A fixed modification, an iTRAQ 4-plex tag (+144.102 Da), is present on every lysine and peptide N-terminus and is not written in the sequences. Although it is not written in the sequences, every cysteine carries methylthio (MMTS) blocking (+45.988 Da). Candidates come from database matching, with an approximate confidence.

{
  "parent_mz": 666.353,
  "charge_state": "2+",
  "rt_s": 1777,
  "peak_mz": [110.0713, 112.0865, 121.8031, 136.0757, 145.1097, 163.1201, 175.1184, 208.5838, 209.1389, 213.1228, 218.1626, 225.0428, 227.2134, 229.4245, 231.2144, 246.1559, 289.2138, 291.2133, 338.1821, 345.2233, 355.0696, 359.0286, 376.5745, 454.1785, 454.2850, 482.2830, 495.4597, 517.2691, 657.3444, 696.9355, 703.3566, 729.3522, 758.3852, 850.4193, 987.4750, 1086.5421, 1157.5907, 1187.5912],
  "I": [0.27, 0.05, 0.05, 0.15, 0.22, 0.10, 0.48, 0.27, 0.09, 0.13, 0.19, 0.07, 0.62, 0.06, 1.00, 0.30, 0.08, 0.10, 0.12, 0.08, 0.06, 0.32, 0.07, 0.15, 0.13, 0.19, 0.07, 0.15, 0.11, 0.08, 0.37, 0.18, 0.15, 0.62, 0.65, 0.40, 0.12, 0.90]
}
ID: TVHFWQVDR (prob. 0.99)
Calculated monoisotopic mass: 1330.6904 Da
Explained intensity: 47%
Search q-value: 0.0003
Matched peaks:
110.07,H immonium
112.09,R-NH3 immonium
145.11,cleaved tag
175.12,y1
218.16,a1
246.16,b1
345.22,b2
454.29,a3
482.28,b3
517.27,y4
657.34,p-H2O(2+)
703.36,y5
850.42,y6
987.48,y7
1086.54,y8
1157.59,b8

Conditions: The study covers Triticum aestivum and Triticum turgidum subsp. durum. Flour extracted with 50% 1-propanol/Tris/DTT (total extractable protein), acetone precipitation, trypsin digestion, iTRAQ 4-plex labelling, high-pH RP fractionation into 12 fractions, nanoLC on PepMap C18 with Q Exactive HF DDA. Enzyme: trypsin. Instrument = Q Exactive HF.